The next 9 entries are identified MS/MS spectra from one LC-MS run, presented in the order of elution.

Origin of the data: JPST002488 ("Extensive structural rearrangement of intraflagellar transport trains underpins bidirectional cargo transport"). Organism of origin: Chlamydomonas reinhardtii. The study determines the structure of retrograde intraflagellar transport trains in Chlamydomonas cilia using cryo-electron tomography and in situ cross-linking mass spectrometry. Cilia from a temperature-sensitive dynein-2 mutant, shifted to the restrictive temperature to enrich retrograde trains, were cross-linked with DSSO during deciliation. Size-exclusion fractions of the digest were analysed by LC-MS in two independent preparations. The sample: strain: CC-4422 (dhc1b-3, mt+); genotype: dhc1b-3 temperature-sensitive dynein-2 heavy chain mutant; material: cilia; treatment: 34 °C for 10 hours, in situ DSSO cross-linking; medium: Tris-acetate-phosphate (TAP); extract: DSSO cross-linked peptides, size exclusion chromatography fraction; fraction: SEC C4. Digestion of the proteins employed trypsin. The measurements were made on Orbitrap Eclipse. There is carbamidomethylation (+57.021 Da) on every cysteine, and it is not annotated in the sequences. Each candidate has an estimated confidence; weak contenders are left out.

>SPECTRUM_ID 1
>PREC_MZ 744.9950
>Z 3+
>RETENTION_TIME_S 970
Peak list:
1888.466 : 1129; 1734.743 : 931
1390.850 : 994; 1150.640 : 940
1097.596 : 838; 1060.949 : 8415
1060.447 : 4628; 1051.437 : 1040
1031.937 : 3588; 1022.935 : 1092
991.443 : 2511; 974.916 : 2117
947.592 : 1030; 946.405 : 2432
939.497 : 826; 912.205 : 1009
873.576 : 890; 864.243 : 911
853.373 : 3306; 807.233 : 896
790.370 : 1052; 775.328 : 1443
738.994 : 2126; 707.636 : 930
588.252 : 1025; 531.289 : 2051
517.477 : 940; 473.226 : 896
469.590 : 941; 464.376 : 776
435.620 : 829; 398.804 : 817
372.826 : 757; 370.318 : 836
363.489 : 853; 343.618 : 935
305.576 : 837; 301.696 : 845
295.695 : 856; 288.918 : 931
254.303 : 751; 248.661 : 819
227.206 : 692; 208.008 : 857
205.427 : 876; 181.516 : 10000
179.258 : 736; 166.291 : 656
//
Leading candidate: LGGGGGEGVDRDGDGGSGSDASTPR
ID confidence: 0.90
Peak annotations:
1060.95	y24++ M+1
1060.45	y24++
1031.94	y23++
853.37	y18++
991.44	y11
946.41	y20++
738.99	precursor-H2O+++
974.92	y21++
531.29	y5
775.33	y16++
1022.94	y23-H2O++
790.37	y8
1051.44	y24-H2O++

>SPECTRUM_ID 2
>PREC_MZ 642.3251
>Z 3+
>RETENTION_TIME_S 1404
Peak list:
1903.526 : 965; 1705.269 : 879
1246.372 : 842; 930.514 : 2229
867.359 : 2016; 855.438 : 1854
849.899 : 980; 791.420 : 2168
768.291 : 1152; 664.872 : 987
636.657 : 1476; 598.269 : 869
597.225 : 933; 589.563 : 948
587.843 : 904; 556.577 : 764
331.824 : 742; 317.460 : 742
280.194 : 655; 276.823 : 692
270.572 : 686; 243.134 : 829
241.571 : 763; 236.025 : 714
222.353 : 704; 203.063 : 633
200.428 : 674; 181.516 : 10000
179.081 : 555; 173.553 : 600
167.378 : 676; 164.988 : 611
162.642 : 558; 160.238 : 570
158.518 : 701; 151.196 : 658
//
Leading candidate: SQEHDNGVKAEEIELVK
ID confidence: 0.90
Peak annotations:
930.51	y8
867.36	b8
855.44	y15++
768.29	b7
664.87	y12++
597.23	b5
598.27	b11++

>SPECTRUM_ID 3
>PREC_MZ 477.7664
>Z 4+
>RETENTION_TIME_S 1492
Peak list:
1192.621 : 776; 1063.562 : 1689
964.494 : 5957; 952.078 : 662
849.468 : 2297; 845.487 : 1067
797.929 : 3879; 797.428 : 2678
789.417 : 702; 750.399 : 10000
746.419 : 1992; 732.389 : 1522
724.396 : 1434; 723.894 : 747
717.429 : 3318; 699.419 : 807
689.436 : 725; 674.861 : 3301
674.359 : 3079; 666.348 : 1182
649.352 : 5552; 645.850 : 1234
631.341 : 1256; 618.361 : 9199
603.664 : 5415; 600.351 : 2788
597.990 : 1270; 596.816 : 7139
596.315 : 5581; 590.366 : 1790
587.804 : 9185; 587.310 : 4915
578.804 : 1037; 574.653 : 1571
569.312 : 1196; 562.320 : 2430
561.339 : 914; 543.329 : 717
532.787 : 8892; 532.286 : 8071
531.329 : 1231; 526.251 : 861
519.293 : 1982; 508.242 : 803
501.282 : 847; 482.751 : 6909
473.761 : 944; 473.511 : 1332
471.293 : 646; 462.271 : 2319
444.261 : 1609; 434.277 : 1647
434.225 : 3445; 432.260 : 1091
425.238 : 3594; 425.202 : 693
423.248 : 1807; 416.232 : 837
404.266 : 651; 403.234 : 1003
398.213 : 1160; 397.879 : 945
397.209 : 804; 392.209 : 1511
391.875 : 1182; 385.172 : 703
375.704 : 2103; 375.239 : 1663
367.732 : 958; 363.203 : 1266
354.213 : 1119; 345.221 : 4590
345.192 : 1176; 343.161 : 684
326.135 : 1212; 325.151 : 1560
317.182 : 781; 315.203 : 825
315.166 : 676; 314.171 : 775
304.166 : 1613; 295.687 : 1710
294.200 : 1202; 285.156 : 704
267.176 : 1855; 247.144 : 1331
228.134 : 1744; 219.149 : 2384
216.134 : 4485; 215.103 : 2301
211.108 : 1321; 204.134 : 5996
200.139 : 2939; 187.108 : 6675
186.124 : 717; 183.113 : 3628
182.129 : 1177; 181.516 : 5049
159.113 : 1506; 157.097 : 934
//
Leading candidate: VSKFVGVQVDVTSKTEGK
ID confidence: 0.99
Peak annotations:
750.40	y7
618.36	b6
587.80	y11-NH3++
532.79	y10++ M+1
532.29	y10++
596.82	y11++ M+1
482.75	y9++
187.11	b2
204.13	y2
964.49	y9
596.32	y11++
649.35	y6
603.66	y17+++
587.31	y11-H2O++
216.13	internal-SK
797.93	y15++ M+1
425.24	y8++
434.23	y4
717.43	b7
674.86	y13++ M+1
674.36	y13++
200.14	internal-VQ-CO
600.35	b6-H2O
797.43	y15++
562.32	y5
219.15	internal-FV-CO
462.27	b4
215.10	internal-VD
849.47	y8
375.70	y7++
423.25	b8++
590.37	a6
228.13	internal-VQ
1063.56	y10
375.24	internal-KFV
434.28	a4
304.17	internal-FVG
444.26	b4-H2O
574.65	y16+++
732.39	y7-H2O
159.11	a2
473.51	precursor-NH3++++
247.14	internal-FV
363.20	internal-SKF
631.34	y6-H2O
645.85	y12++
345.19	internal-SKF-H2O
398.21	y11+++ M+1
432.26	internal-KFVG
845.49	b8
403.23	internal-FVGV
397.88	y11+++
473.76	precursor-NH3++++ M+1
157.10	internal-VG
561.34	b5
416.23	y8-H2O++
315.20	b3
699.42	b7-H2O
317.18	internal-TSK
314.17	internal-VDV
723.89	y14++
689.44	a7
543.33	b5-H2O
186.12	y2-H2O
285.16	internal-GVQ
343.16	internal-QVD
315.17	y3-H2O

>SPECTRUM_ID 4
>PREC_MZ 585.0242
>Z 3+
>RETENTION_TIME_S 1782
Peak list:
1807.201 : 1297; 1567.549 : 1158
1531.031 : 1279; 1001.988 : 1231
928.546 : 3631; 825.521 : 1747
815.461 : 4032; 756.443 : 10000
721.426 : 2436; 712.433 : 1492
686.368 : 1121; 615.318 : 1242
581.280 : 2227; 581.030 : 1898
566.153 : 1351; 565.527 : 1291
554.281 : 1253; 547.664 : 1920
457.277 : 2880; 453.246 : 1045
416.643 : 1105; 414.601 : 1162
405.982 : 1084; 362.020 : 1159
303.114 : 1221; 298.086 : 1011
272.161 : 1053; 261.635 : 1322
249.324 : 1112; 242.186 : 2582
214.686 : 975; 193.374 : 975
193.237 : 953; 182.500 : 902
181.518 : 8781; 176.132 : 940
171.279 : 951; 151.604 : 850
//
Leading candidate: LKAGLTGAILTEKPNVK
ID confidence: 0.90
Peak annotations:
756.44	y15++
815.46	y7
928.55	y8
457.28	y4
242.19	b2
825.52	b9
712.43	b8
272.16	internal-GLT

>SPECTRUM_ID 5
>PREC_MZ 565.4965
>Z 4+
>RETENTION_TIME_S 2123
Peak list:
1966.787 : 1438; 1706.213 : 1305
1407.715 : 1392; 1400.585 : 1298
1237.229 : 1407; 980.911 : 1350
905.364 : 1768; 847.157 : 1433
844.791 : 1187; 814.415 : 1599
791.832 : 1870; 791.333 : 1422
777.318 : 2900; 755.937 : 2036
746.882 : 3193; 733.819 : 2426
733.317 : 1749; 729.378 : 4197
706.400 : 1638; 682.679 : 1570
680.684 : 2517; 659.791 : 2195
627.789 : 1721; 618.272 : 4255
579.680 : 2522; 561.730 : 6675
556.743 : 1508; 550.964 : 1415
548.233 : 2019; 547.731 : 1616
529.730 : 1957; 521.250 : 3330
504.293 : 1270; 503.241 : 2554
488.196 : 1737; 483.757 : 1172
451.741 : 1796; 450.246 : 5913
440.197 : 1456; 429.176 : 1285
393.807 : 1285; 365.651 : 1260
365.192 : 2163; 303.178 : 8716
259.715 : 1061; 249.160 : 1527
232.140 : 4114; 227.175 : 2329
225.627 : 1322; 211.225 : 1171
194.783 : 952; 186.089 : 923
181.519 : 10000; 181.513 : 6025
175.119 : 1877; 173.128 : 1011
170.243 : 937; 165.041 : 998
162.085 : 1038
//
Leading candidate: KECHCM[+15.9949]LFLTEDNDFAGR
ID confidence: 0.90
Peak annotations:
303.18	y3
561.73	b8++
450.25	y4
618.27	b9++
232.14	y2
777.32	y7-NH3
733.82	b11++ M+1
659.79	b10-H2O++
175.12	y1
905.36	b14++
733.32	b11++
488.20	b7++
225.63	y4++

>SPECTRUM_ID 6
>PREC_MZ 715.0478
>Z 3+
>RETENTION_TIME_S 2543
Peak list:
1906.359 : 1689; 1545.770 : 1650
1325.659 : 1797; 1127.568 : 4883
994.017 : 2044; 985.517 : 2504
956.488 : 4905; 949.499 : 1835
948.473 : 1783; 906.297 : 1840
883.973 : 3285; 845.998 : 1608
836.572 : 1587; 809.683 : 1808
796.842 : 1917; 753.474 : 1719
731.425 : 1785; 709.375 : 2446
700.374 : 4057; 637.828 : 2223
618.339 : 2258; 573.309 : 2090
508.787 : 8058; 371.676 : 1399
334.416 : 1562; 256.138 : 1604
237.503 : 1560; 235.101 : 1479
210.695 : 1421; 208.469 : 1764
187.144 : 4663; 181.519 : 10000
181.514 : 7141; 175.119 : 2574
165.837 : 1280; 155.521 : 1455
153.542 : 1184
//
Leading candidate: TLNAIRAEEEERIAVAMAR
ID confidence: 0.90
Peak annotations:
508.79	y9++
956.49	y17-NH3++
1127.57	b10
187.14	a2
883.97	b16++
175.12	y1
709.38	precursor-NH3+++
618.34	y6
637.83	y11++
573.31	y10++
949.50	b17++
731.43	y7

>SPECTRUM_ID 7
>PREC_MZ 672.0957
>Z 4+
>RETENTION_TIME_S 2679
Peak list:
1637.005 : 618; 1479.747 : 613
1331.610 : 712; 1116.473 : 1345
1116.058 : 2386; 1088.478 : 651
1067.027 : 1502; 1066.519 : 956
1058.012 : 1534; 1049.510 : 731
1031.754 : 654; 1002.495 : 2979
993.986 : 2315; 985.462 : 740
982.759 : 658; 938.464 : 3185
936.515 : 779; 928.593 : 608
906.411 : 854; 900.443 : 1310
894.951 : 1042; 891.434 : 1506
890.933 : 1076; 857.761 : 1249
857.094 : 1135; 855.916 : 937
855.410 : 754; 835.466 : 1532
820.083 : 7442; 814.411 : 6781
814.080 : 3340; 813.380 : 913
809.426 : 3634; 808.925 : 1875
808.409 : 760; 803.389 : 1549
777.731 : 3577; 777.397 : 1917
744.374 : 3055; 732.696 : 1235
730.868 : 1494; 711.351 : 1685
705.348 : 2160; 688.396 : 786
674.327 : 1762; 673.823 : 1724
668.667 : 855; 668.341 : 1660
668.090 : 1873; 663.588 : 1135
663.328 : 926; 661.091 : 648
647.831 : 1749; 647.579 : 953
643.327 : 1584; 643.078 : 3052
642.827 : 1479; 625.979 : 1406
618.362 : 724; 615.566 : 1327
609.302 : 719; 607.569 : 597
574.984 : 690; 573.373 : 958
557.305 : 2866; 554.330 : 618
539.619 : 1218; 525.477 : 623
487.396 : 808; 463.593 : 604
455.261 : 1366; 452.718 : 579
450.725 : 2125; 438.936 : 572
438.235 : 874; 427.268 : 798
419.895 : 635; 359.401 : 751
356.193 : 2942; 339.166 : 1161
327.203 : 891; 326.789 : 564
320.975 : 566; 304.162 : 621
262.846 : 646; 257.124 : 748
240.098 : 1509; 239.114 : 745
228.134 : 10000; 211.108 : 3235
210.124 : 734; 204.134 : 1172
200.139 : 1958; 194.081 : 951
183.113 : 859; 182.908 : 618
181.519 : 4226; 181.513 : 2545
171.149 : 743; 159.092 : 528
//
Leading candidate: VQQVVQQSGDVRDFYTFDKQLGK
ID confidence: 0.99
Peak annotations:
228.13	b2
820.08	y21+++
809.43	y13++ M+1
777.73	y20+++ M+1
211.11	b2-NH3
938.46	y16++
744.37	y19+++
1002.50	y17++
356.19	b3
1116.06	y19++
993.99	y17-NH3++
200.14	a2
777.40	y20+++
808.93	y13++
711.35	y18+++
1058.01	y18-NH3++
835.47	y7
1067.03	y18++ M+1
625.98	y16+++
455.26	b4
539.62	y13+++
204.13	y2
339.17	b3-NH3
894.95	y15++
573.37	y5
1066.52	y18++
327.20	internal-QVV
438.24	b4-NH3
668.67	y17+++
427.27	y4-H2O
688.40	y6
936.52	y8
257.12	internal-QQ
210.12	b2-H2O
554.33	b5

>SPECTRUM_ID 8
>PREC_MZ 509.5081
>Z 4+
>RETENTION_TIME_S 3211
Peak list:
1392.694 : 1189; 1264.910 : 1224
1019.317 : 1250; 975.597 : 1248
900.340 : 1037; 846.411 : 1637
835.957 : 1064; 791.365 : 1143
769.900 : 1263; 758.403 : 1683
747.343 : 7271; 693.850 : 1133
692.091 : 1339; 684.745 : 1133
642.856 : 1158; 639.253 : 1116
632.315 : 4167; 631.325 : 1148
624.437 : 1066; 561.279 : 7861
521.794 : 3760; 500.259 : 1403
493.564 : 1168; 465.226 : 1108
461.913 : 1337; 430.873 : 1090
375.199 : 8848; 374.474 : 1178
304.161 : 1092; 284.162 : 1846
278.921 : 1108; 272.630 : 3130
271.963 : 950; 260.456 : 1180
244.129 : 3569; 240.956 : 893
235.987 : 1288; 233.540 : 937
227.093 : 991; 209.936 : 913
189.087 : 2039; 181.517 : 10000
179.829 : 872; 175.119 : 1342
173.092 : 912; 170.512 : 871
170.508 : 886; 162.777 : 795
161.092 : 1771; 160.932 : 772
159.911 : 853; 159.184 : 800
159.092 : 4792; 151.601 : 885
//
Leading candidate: STLADKAASTAATVDAWAER
ID confidence: 0.90
Peak annotations:
375.20	y3
561.28	y4
747.34	y6
159.09	immonium W
632.32	y5
244.13	internal-DK
272.63	y4-NH3++
189.09	b2
284.16	b3-H2O
161.09	a2
758.40	b8
846.41	y7
500.26	b11-H2O++
175.12	y1
304.16	y2
173.09	internal-TA

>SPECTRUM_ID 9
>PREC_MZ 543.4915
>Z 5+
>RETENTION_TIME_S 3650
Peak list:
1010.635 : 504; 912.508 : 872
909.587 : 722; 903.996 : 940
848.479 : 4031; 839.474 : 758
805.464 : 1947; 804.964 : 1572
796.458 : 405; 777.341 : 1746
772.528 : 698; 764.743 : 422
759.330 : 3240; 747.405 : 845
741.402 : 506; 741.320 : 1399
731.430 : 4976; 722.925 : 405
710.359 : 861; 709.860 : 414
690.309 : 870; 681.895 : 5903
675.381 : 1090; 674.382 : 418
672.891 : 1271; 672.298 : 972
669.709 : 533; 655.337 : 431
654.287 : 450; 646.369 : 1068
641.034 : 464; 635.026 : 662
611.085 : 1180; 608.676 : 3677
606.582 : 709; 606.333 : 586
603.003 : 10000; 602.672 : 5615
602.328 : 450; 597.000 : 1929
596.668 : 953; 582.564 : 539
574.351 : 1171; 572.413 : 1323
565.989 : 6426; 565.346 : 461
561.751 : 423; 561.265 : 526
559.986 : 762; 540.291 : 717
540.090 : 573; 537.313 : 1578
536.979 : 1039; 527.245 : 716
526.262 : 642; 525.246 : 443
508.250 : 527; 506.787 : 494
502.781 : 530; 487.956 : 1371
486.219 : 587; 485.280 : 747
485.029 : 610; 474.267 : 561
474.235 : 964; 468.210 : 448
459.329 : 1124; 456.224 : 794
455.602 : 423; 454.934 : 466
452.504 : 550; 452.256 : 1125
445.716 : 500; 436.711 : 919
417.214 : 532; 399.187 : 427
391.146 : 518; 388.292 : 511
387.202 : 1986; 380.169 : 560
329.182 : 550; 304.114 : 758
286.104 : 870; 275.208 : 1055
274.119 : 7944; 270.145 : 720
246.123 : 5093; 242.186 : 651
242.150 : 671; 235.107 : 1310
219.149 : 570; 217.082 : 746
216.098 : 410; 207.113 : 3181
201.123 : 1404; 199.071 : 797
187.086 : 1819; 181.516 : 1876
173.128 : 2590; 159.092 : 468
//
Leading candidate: SWLSSESLQSFVSQHTHSIIALKK
ID confidence: 0.99
Peak annotations:
274.12	b2
565.99	y15+++
681.90	y12++
246.12	a2
731.43	y13++
848.48	y15++
608.68	y16+++
759.33	b7-H2O
207.11	internal-SF-CO
173.13	internal-LS-CO
387.20	b3
805.46	y14++ M+1
777.34	b7
537.31	y14+++ M+1
804.96	y14++
201.12	internal-LS
487.96	y13+++
572.41	y5
235.11	internal-SF
672.89	y12-H2O++
574.35	y10++
459.33	y4
675.38	y18+++
646.37	y17+++
275.21	y2
536.98	y14+++
672.30	b6-H2O
474.24	b4
904.00	y16-NH3++
912.51	y16++
690.31	b6
286.10	internal-SSE-H2O
747.41	y20+++
199.07	internal-SE-H2O
456.22	b4-H2O
304.11	internal-SSE
839.47	y15-H2O++
217.08	internal-SE
909.59	y8
540.29	precursor-NH3^5 M+1
772.53	y7
242.15	internal-LQ
242.19	internal-LK
540.09	precursor-NH3^5
329.18	internal-SLQ
561.27	b5
391.15	internal-SSES
388.29	y3
1010.64	y9
159.09	immonium W
454.93	y12+++
565.35	y10-H2O++
216.10	internal-QS
796.46	y14-NH3++